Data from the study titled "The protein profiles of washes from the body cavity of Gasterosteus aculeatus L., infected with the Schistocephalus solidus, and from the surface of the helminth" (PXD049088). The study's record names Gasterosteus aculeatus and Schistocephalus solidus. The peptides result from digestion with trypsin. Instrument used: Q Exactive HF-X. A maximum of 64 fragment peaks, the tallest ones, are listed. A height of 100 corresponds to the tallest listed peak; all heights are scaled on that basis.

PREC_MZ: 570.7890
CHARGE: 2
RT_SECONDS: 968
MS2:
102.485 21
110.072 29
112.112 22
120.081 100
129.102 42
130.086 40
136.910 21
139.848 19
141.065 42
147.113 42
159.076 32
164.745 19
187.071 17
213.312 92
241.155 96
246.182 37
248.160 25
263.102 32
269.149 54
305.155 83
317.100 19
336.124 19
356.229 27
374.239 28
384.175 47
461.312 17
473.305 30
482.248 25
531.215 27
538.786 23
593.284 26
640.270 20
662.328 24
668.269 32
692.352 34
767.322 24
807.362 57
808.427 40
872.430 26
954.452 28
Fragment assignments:
- y1+ +K, 147.113
- y2+ +V, 246.182
- y3+ +Q, 374.239
- y4+ +V, 473.305
- y7+ +DM(+15.99)H, 872.430
- b2+ +(+26.02)-IE, 269.149
- b3+ +D, 384.175
- b4+ +M(+15.99), 531.215
- b5+ +H, 668.269
- y1-H2O+, 129.102
- y1-NH3+, 130.086
- y3-H2O+, 356.229
- y7-CH4SO+, 808.427
- a1+, 112.112
- a2+, 241.155
- a5+, 640.270
- prec-CH4SO++, 538.786
- imm. H, 110.072
Hits:
- (+26.02)-IEDM(+15.99)HVQVK | 90%
PTMs: an acetaldehyde adduct on the N-terminus and oxidation on M4 | Calculated monoisotopic mass: 1139.5645 Da | Share of listed intensity explained: 46% | Cleavages seen: 7 of 8 | Measured neutral mass: 1139.563 Da | Order not fixed by the main ion series: I1-E2